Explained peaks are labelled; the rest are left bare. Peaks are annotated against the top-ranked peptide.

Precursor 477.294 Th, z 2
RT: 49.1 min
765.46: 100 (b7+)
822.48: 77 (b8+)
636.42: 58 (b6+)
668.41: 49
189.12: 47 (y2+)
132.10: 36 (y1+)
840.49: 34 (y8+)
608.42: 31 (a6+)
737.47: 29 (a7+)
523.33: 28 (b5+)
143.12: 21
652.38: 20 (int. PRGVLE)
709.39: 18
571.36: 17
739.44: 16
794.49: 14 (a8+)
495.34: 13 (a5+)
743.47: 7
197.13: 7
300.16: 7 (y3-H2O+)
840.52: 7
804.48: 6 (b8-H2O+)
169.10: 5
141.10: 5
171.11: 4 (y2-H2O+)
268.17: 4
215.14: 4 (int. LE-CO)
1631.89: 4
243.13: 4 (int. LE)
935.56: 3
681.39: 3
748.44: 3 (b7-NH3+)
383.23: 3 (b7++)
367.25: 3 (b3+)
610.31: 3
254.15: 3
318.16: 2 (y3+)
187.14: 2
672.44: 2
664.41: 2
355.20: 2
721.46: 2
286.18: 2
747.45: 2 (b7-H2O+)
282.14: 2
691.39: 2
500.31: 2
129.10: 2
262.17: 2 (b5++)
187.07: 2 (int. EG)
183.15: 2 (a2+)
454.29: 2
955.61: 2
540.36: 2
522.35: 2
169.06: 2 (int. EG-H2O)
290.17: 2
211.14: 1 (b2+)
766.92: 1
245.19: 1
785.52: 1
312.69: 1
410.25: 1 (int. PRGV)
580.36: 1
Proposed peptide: LPRGVLEGL
P(correct): 99%
PTMs: none; Formula: C43H76N12O12; Monoisotopic mass: 952.5706 Da; Share of listed intensity explained: 72%; Cleavages seen: 7 of 8; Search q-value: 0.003; From protein: Suppressor APC domain-containing protein 2 (SAPCD2, Q86UD0); Precursor neutral mass: 952.573 Da; Residues whose order the peaks leave open: G4-V5

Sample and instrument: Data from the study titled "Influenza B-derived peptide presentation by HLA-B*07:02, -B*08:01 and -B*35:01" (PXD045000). Species: Homo sapiens. Recorded for this sample: strain: C1R.B*07:02; material: B-lymphoblastoid cells; genotype: transfected with HLA-B*07:02; treatment: uninfected; extract: HLA class I peptides immunopurified with W6/32 antibody; fraction: pool 3. Digestion protocol: none (no protease). Acquired on Q Exactive.